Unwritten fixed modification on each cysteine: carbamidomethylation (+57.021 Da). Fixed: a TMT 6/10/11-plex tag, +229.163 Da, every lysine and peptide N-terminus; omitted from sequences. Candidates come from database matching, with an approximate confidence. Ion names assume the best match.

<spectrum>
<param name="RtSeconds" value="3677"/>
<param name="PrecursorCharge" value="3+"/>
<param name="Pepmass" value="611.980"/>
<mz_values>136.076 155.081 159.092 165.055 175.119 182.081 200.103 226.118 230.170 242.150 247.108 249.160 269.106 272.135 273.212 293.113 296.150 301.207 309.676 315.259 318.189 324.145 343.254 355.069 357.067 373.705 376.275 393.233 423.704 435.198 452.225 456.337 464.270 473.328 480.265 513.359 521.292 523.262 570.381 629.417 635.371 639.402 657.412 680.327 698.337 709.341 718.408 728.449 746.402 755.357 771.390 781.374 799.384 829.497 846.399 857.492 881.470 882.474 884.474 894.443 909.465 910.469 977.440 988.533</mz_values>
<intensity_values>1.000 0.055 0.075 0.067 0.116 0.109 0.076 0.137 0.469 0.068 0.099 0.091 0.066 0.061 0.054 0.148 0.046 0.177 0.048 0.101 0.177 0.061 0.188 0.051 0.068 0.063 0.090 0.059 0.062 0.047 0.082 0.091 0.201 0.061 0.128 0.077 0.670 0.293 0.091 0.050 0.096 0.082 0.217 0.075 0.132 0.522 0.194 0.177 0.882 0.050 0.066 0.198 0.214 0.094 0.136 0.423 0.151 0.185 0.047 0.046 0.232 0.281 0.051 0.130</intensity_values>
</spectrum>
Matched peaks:
175.12 → y1
452.23 → y3
523.26 → y4
709.34 → y5
846.40 → y6
423.70 → y6(2+)
977.44 → y7
343.25 → b1
456.34 → b2
513.36 → b3
570.38 → b4
657.41 → b5
728.45 → b6
857.49 → b7
988.53 → b8
272.14 → y2-NH3
435.20 → y3-NH3
639.40 → b5-H2O
315.26 → a1
629.42 → a5
829.50 → a7
136.08 → immonium Y
159.09 → immonium W
230.17 → intact tag
Call: ILGGSAEMHWAYNR
Chance of being right: 99%
Next best: none close
PTMs: only the fixed ones
Elemental formula: C79[13C]4H125N22[15N]O22S
Share of listed intensity explained: 45%
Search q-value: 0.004
Precursor neutral mass: 1832.918 Da
Cleavage: one end was not made by the enzyme

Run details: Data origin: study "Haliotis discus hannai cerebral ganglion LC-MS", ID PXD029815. The sample comes from Haliotis discus hannai. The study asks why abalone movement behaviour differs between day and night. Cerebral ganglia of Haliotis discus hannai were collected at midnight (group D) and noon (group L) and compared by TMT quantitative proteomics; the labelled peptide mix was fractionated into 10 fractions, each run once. Proteolysis was carried out with trypsin. Which instrument and fragmentation? LTQ FT and HCD.